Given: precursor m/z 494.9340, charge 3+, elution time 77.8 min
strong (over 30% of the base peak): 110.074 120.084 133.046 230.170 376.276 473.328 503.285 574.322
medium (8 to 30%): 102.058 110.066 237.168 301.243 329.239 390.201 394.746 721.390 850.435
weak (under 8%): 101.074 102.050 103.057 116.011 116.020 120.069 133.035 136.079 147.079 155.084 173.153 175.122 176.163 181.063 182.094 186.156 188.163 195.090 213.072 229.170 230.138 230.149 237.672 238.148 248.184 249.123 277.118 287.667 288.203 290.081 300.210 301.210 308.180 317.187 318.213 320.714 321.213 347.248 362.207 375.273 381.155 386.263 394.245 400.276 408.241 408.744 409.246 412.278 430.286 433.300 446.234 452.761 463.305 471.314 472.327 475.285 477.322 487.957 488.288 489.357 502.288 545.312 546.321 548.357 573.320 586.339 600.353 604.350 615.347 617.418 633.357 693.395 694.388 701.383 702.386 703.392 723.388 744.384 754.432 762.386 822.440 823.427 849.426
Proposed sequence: [+229.1629]-C[+57.0215]LAFEC[+57.0215]PK[+229.1629], probability 99%
Mods: a TMT 6/10/11-plex tag on the N-terminus, carbamidomethylation on C1, carbamidomethylation on C6 and a TMT 6/10/11-plex tag on K8
Chemical formula: C60[13C]8H109N13[15N]2O17S2
Calculated mass: 1481.7776 Da
Precursor mass error: +1.7 ppm
Bonds covered: 7 of 7
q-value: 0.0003
Protein: Fibulin-1 (FBLN1, A0A8P0P8W2)
Position in protein: 610-617
Organism: Canis lupus
Neutral mass: 1481.780 Da
Ions assigned:
- 376.276: y1
- 473.328: y2
- 237.168: y2++
- 633.357: y3
- 317.187: y3++
- 390.201: b1
- 503.285: b2
- 574.322: b3
- 721.390: b4
- 850.435: b5
- 615.347: y3-H2O
- 744.384: y4-H2O
- 446.234: y5-H2O++
- 362.207: a1
- 475.285: a2
- 546.321: a3
- 693.395: a4
- 822.440: a5
- 249.123: int FE-CO
- 277.118: int FE
- 290.081: int EC[+57.0215]
- 230.170: whole tag

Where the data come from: In terms of species, the sample is from Canis lupus familiaris. Digestion was done with trypsin. MS instrument: Q Exactive Plus.